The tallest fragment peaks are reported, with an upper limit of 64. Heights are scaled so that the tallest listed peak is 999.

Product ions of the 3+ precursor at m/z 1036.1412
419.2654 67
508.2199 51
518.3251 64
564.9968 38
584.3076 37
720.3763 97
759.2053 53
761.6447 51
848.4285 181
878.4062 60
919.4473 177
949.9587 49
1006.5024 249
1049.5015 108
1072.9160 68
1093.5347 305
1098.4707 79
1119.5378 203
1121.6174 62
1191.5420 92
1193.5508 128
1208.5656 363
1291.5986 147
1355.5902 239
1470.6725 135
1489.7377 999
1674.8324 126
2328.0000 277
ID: QMVTTFGMSDIGPWSLM[Oxidation]DSSAQSDVIMR - 0.90
Molecular formula: C131H208N34O45S4 | Mass error: +3.3 ppm | Share of listed intensity explained: 43% | Residues whose order the peaks leave open: Q1-D10, I11-L16, S20-A21, S23-R28
Fragment ions: y6+ (720.38) | y7+ (848.43) | b8-H2O+ (878.41) | y9+ (1006.50) | y10+ (1093.53) | b10+ (1098.47) | y11-NH3+ (1191.54) | b11-H2O+ (1193.55) | y11+ (1208.57) | y12-CH4SO+ (1291.60) | y12+ (1355.59)

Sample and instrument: Biological source: Arabidopsis thaliana. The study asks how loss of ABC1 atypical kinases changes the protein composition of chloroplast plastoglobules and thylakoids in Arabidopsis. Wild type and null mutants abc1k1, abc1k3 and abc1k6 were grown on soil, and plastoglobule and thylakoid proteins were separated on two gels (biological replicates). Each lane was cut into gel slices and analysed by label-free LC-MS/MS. Recorded for this sample: strain: Col-0; time: 2.5 weeks growth; medium: soil, 16 hour photoperiod. The peptides result from digestion with trypsin. Acquisition instrument: Q Exactive.